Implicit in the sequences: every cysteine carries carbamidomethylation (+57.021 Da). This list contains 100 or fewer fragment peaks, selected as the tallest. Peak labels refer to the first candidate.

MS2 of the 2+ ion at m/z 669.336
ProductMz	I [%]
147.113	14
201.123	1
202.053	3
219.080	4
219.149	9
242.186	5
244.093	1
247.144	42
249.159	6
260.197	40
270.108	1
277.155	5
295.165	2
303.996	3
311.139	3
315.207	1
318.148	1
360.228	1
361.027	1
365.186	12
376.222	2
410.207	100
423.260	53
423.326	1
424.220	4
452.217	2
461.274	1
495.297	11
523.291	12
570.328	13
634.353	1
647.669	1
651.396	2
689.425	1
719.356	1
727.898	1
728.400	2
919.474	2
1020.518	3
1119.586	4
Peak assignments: 147.11 y1 +K | 461.27 y4 +SLN | 719.36 y6 +EE | 919.47 y8 +SL | 1020.52 y9 +T | 1119.59 y10 +V | 219.08 b2 +AM[+15.9949] | 318.15 b3 +V
Peptide call: AM[+15.9949]VTSLEESLNK
Confidence: 90%
Runners-up: nothing close
Mods: oxidation on M2
Molecular formula: C55H96N14O22S
Bonds covered: 6 of 11
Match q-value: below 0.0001
Stretches of unproven order: A1-M2, S5-L6, S9-N11

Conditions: Origin (species): Bos taurus. The digesting enzyme was trypsin. Instrument: Q Exactive HF; fragmentation: HCD.